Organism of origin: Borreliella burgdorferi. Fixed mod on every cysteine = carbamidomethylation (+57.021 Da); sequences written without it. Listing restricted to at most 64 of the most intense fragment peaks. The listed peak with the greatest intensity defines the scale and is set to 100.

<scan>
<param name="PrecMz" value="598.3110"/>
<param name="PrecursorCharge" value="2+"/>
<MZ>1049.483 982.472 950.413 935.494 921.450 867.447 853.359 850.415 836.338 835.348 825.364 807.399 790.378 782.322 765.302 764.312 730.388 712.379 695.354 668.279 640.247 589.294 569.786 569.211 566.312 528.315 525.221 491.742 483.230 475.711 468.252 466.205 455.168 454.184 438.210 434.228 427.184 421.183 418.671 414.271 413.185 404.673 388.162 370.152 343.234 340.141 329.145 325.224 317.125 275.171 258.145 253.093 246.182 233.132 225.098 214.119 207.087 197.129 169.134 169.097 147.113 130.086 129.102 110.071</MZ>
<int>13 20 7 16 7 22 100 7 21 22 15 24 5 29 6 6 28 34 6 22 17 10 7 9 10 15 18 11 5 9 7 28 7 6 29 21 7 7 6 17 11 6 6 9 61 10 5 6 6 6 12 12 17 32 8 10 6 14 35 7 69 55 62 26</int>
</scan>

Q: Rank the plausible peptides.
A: {"M(+15.99)LKGFEQAQK": "high"}

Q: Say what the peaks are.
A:
- 147.113: y(1)
- 129.102: y(1)-H2O
- 130.086: y(1)-NH3
- 233.132: a(2)
- 807.399: y(7)
- 935.494: y(8)
- 197.129: b(2)-CH4SO
- 258.145: y(2)-NH3
- 566.312: prec-CH4SO(2+)
- 921.450: b(8)
- 850.415: b(7)
- 468.252: y(8)(2+)
- 325.224: b(3)-CH4SO
- 275.171: y(2)
- 329.145: internal-EQA
- 790.378: y(7)-NH3

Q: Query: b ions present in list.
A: b7 and b8.